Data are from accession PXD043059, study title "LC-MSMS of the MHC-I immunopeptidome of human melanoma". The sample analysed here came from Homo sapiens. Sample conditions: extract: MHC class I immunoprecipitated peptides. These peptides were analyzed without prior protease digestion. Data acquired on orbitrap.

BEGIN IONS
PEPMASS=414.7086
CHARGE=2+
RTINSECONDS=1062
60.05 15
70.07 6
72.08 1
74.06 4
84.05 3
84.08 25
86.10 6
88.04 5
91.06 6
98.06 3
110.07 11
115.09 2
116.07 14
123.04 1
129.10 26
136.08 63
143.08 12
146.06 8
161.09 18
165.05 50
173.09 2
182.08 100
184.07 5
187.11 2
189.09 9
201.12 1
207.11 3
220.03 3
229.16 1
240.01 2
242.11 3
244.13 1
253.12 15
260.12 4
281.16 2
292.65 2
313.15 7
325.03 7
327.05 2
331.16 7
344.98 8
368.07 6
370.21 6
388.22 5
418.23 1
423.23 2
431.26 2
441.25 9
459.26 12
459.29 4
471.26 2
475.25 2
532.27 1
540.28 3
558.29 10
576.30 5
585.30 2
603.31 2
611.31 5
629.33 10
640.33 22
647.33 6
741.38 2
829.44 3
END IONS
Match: STKTGTAY - 0.99
PTMs: none; Monoisotopic mass: 827.4025 Da; Bond coverage: 6 of 7; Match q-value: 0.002; Organism: Homo sapiens; Neutral mass: 827.403 Da; Stretches of unproven order: K3-T4
Peak labels:
182.08	y1
136.08	immonium Y
84.08	immonium K-NH3
640.33	y6
161.09	a2
60.05	a1
253.12	y2
629.33	b7-H2O
558.29	b6-H2O
189.09	b2
331.16	int. TGTA
647.33	b7
388.22	int. TKTG
576.30	b6
74.06	immonium T
260.12	int. TGT
242.11	int. TGT-H2O
173.09	int. TA
741.38	y7
475.25	b5
418.23	b4